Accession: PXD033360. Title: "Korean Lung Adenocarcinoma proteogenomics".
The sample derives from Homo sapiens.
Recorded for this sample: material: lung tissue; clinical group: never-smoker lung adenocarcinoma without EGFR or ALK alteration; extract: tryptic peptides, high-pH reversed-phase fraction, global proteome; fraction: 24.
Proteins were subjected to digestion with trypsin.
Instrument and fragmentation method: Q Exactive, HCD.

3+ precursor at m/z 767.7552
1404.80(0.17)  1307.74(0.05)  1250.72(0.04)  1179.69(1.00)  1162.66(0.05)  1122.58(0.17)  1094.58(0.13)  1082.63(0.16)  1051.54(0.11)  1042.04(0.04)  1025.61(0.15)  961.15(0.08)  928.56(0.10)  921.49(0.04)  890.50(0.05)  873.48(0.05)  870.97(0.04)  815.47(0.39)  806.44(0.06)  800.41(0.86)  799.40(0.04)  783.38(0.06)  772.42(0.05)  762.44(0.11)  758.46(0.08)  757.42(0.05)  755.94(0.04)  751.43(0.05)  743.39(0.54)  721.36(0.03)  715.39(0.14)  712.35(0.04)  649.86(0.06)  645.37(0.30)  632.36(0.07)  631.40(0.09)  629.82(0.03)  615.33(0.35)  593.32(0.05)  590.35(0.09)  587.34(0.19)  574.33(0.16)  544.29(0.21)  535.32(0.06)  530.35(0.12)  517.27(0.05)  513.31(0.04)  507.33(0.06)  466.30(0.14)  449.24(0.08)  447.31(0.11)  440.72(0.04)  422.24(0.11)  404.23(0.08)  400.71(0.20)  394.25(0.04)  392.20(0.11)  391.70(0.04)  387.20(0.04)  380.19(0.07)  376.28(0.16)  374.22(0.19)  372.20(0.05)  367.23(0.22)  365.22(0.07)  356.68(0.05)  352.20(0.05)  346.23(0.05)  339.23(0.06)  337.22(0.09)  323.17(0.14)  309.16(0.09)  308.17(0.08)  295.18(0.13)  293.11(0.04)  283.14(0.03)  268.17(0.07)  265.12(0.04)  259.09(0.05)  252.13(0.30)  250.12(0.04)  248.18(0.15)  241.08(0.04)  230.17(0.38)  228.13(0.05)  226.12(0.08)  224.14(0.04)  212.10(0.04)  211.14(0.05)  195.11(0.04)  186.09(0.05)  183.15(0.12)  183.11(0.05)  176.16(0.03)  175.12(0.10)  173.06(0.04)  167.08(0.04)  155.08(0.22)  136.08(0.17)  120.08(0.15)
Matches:
- (tmt)-GSP(ox)GAQGPPGAPGPLGIAGITGAR, 75%
Measured neutral mass: 2300.244 Da
Labelled peaks: 175.12 y1; 404.23 y4; 574.33 y6; 645.37 y7; 758.46 y8; 815.47 y9; 928.56 y10; 1025.61 y11; 513.31 y11(2+); 1082.63 y12; 1179.69 y13; 590.35 y13(2+); 1250.72 y14; 1307.74 y15; 1404.80 y16; 751.43 y17(2+); 374.22 b2; 544.29 b4; 615.33 b5; 743.39 b6; 800.41 b7; 1051.54 b10; 1122.58 b11; 387.20 y4-NH3; 1162.66 y13-NH3; 870.97 y20-NH3(2+); 783.38 b7-NH3; 346.23 a2; 587.34 a5; 715.39 a6; 772.42 a7; 1094.58 a11; 155.08 internal GP; 183.15 internal PL-CO; 186.09 internal QG; 195.11 internal PP; 211.14 internal PL; 226.12 internal PGA; 252.13 internal GPP; 268.17 internal GPL; 283.14 internal QGP; 309.16 internal GPPG; 323.17 internal PPGA; 365.22 internal PGPL; 380.19 internal QGPP; 422.24 internal PGPLG; 535.32 internal PGPLGI; 230.17 intact tag